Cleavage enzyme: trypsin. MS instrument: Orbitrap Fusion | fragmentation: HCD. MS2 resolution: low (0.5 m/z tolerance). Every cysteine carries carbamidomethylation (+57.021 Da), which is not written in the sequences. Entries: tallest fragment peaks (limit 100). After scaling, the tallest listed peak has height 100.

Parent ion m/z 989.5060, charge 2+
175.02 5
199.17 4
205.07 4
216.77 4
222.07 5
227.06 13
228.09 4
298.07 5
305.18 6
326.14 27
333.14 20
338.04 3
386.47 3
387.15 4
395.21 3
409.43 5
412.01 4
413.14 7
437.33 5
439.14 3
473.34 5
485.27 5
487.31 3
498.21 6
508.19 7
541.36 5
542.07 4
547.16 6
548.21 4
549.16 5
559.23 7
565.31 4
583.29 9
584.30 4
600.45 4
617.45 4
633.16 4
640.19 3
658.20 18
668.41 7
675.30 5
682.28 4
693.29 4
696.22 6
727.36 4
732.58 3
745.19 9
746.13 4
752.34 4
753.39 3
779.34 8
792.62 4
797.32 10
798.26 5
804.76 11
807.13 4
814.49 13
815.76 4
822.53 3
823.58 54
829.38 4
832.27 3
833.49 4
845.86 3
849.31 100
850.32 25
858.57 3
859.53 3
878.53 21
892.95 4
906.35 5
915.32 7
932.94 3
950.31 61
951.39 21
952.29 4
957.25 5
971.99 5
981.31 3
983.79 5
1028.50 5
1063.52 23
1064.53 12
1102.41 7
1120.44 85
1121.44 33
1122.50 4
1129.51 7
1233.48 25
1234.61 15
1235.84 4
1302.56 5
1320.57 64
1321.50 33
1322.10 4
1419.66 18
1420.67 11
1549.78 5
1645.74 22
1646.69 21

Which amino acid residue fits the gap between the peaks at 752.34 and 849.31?
The two peaks differ by 96.97; this matches proline (P), residue mass 97.05.

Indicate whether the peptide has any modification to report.
No, none.

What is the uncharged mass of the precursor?
Neutral mass: 1976.997 Da; formula: (m/z − 1.00728) × 2.

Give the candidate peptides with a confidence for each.
FGQPEVSLGITPGFSGTQR (0.99)

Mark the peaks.
y1	175.02
y5	548.21
y7	752.34
y8	849.31
y9	950.31
y10	1063.52
y11	1120.44
y12	1233.48
y13	1320.57
y14	1419.66
y16	1645.74
y16^2	823.58
b2	205.07
b3	333.14
b5	559.23
b6	658.20
b7	745.19
b9	915.32
b10	1028.50
b11	1129.51
y3-17	387.15
y8-17	832.27
y11-18	1102.41
y13-18	1302.56
y16-18^2	814.49
y17-18^2	878.53
b4-18	412.01
b4-17	413.14
b5-17	542.07
b6-18	640.19
b7-18	727.36
a3	305.18
b7 M+1	746.13
y8 M+1	850.32
y9 M+1	951.39
y10 M+1	1064.53
y11 M+1	1121.44
y12 M+1	1234.61
y13 M+1	1321.50
y14 M+1	1420.67
y16 M+1	1646.69

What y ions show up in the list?
y1, y5, y7, y8, y9, y10, y11, y12, y13, y14 and y16.

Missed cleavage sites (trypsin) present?
There are none.

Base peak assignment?
The ion at m/z 849.31 is y8, corresponding to the last 8 residues (PGFSGTQR), charge 1+.

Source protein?
short-chain-enoyl-CoA hydratase (crt, D6GPX4), residues 129 to 147.